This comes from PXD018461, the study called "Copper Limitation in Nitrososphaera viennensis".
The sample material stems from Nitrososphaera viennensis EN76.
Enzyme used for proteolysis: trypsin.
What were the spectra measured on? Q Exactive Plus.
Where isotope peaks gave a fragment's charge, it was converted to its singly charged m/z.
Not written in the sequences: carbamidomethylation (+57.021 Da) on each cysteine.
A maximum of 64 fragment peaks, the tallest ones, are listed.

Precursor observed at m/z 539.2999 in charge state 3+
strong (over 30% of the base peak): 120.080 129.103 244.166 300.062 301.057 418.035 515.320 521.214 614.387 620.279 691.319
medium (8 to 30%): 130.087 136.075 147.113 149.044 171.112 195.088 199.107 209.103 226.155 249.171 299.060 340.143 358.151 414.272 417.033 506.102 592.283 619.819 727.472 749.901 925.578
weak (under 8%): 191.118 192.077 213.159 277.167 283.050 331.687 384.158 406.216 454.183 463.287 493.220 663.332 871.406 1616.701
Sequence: HGYYVAPTIVTGLPK
Conf.: 0.99
Modifications: none | Molecular formula: C77H118N18O20 | Theoretical neutral mass: 1614.8770 Da | Source protein: L-glutamate gamma-semialdehyde dehydrogenase (rocA, A0A060HLX1) | Taxon: Nitrososphaera viennensis | Precursor neutral mass: 1614.878 Da
Peak identities: 129.103: y1-18 | 130.087: y1-17 | 136.075: Y immonium | 147.113: y1 | 171.112: internal VA | 195.088: b2 | 199.107: internal PT | 213.159: internal IV | 226.155: y2-18 | 244.166: y2 | 340.143: b3-18 | 358.151: b3 | 384.158: internal GYY | 414.272: y4 | 463.287: y9^2 | 493.220: a4 | 515.320: y5 | 521.214: b4 | 614.387: y6 | 620.279: b5 | 691.319: b6 | 727.472: y7 | 871.406: b8-18 | 925.578: y9